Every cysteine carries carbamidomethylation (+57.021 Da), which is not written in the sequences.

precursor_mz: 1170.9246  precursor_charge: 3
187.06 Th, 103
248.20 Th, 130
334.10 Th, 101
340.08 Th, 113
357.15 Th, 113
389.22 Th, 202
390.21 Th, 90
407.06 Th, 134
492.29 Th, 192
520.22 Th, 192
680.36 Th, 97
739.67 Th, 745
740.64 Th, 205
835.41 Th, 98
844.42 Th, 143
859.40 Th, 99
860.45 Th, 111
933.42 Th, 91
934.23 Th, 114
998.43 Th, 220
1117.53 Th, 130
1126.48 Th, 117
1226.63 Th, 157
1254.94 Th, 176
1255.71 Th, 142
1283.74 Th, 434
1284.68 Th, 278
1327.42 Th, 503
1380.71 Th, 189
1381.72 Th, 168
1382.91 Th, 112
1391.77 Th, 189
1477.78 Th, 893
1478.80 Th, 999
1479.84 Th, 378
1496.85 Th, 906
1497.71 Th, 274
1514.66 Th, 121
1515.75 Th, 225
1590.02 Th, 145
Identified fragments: 248.20 y2 +TK, 844.42 y8, 1226.63 y12, 1380.71 y14 +PG, 1477.78 y15 +P, 739.67 y15++, 933.42 y18++ +PYK, 1254.94 y24++, 334.10 b3 +YGI, 520.22 b5 +GE, 859.40 b8 +PLE, 1496.85 b29++, 1514.66 b15-NH3, 492.29 a5, 1283.74 y13 or b25++, 1381.72 y14 iso1, 1478.80 y15 iso1
Rank 1: YGIGEPLESGPVTACNPYKPPGPPSTPEVSAITK (strong, 90%)
PTMs: only the fixed ones
Chemical formula: C157H244N38O51S
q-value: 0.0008
Organism: Homo sapiens
Measured neutral mass: 3509.752 Da

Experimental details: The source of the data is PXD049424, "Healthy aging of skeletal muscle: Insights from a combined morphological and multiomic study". Taxonomy: Homo sapiens. Conditions of this sample: material: skeletal muscle biopsy; clinical group: healthy (no neuromuscular disorder); extract: whole tissue protein lysate, tryptic digest. Enzyme: trypsin. Measured on Orbitrap Fusion Lumos (HCD). Low-resolution MS/MS; allow 0.5 m/z on fragment masses.